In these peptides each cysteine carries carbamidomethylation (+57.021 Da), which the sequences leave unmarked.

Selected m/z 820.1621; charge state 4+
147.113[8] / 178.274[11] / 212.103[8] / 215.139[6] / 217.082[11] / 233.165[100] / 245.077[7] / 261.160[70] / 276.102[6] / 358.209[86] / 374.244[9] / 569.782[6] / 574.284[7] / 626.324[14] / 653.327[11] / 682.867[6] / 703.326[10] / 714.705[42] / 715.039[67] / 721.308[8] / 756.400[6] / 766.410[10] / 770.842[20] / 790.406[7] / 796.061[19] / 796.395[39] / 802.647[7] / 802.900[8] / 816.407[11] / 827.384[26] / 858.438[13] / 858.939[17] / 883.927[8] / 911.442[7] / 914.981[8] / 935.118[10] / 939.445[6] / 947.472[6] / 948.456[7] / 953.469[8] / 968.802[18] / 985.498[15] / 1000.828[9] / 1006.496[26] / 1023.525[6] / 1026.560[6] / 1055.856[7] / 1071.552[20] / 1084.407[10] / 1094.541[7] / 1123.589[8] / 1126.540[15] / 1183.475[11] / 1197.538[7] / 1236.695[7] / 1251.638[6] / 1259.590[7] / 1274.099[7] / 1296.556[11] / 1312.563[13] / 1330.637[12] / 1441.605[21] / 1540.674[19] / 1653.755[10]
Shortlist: {"LFLTATLHEPIM(+15.99)QLLVEDEDHLETDPNK": 0.99}
Theoretical neutral mass: 3276.6224 Da
Bond coverage: 20 of 27
Marked peaks: a2 at 233.165 | y3 at 358.209 | b2 at 261.160 | b26³⁺ at 1006.496 | y14²⁺ at 827.384 | y12 at 1441.605 | y13²⁺ at 770.842 | y13 at 1540.674 | y25³⁺ at 968.802 | y19²⁺ at 1126.540 | y11 at 1312.563 | y7 at 816.407 | int. TD at 217.082 | y14 at 1653.755 | y24³⁺ at 935.118 | y6 at 703.326 | b3 at 374.244 | int. PN at 212.103 | y15²⁺ at 883.927 | y1 at 147.113 | y12²⁺ at 721.308 | y8 at 953.469 | y19-CH4SO²⁺ at 1094.541 | b11 at 1236.695 | y5 at 574.284 | y21²⁺ at 1259.590 | int. ED at 245.077 | y10 at 1197.538 | y23³⁺ at 911.442 | b13²⁺ at 756.400 | int. LT at 215.139 | int. M(+15.99)Q at 276.102 | y16-NH3²⁺ at 939.445 | b9 at 1026.560

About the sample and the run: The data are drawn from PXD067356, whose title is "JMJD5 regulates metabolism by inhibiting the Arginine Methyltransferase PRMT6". The study's record names Homo sapiens and Mus musculus. Recorded for this sample: genotype: JMJD5 wild type. The peptides come from proteins digested with trypsin. Instrument = Orbitrap Fusion Lumos; fragmentation = HCD.